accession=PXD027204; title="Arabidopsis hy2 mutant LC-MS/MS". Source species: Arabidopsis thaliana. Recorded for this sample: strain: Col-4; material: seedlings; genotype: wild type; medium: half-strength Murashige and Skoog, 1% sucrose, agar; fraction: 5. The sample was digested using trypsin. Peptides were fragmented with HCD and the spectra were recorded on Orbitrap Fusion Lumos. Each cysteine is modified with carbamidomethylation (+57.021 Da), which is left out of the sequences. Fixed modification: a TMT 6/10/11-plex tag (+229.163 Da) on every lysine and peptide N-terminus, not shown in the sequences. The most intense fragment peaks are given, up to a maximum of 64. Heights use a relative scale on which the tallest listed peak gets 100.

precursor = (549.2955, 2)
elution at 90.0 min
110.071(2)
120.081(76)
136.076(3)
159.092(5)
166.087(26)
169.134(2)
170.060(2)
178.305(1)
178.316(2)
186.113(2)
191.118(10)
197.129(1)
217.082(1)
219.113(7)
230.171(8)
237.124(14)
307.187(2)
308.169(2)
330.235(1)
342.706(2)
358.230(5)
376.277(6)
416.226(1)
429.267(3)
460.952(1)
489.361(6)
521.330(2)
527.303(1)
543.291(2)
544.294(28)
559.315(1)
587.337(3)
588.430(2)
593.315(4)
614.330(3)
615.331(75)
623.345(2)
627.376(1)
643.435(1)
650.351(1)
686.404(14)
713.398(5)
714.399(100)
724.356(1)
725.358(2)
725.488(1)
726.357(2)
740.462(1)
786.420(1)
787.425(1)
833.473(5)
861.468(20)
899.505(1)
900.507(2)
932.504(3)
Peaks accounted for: 120.08: immonium F | 166.09: y1 | 219.11: y2-H2O | 230.17: tag ion | 237.12: y2 | 330.24: a1 | 358.23: b1 | 429.27: b2 | 544.29: b3 | 587.34: a4 | 615.33: b4 | 686.40: a5 | 714.40: b5 | 833.47: a6 | 861.47: b6 | 932.50: b7
Best match: QADAVFAF (99%)
Calculated monoisotopic mass: 1096.5756 Da | Error: +0.8 ppm | Matched intensity: 81% | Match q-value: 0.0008 | Measured neutral mass: 1096.576 Da | Specificity: one end was not made by the enzyme